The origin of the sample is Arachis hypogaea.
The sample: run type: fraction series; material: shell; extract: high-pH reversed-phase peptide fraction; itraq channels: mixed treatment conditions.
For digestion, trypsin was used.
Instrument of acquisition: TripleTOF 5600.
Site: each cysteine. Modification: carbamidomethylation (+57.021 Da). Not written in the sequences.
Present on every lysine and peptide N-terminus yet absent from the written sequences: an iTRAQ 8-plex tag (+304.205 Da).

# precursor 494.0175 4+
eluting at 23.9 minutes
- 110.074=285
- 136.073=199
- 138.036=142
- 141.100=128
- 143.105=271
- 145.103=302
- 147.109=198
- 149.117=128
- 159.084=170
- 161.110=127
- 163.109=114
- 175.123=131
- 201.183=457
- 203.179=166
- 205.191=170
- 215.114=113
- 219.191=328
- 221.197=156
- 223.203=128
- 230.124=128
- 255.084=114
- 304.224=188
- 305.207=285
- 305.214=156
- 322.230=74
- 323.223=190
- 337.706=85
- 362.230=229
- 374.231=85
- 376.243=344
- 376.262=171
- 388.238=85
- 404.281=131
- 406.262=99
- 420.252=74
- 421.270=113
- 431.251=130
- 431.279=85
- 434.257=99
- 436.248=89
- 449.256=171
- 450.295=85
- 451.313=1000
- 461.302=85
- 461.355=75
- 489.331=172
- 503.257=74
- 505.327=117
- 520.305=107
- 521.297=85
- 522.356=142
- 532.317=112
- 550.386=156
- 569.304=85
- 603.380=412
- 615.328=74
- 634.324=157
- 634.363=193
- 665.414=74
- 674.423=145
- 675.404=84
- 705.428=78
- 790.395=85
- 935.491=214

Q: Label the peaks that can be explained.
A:
mz,ion
305.214,intact tag
376.243,b1
451.313,y1
461.355,a2
489.331,b2
550.386,y2
603.380,b3
665.414,y3
674.423,b4
790.395,y11-H2O²⁺
935.491,b6

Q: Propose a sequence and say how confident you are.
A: ALNAM(+15.99)NLEMDVK
Chance of being right: 85%
Lower-ranked matches: ALNAMNLEM(+15.99)DVK, probability 10%
Positional isomers that this scan does not fully resolve.

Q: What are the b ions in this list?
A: b1, b2, b3, b4 and b6.

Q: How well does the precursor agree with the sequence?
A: The deviation from the calculated m/z of 494.0218 is -8.8 ppm.

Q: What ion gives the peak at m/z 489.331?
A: The identity of the m/z 489.331 peak is b2: the first 2 residues (AL), charge 1+.